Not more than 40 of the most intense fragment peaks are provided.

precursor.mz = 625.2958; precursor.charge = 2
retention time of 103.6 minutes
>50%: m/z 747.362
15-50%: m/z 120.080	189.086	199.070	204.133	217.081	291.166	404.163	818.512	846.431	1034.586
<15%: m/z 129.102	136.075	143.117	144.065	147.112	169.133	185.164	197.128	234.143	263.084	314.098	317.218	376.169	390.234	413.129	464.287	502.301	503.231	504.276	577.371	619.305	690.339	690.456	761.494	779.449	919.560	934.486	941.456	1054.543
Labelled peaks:
  147.112 y1 +K
  234.143 y2 +S
  291.166 y3 +G
  390.234 y4 +V
  504.276 y5 +N
  619.305 y6 +D
  690.339 y7 +A
  747.362 y8 +G
  846.431 y9 +V
  404.163 b3 +C[Pyro-carbamidomethyl]FI
  503.231 b4 +V
  129.102 y1-H2O
  263.084 a2
  376.169 a3
  120.080 immonium F
Best match: C[Pyro-carbamidomethyl]FIVGADNVGSK (0.70); or none of these (0.30)
Observed mass: 1248.577 Da

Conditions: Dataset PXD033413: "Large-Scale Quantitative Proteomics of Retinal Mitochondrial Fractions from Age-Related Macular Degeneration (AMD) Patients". Source organism: Homo sapiens. Sample details: material: retinal pigment epithelium, organelle-enriched fraction; clinical group: no AMD (Minnesota Grading System stage 1). The proteins had been digested by trypsin. Instrument | Orbitrap Fusion Lumos.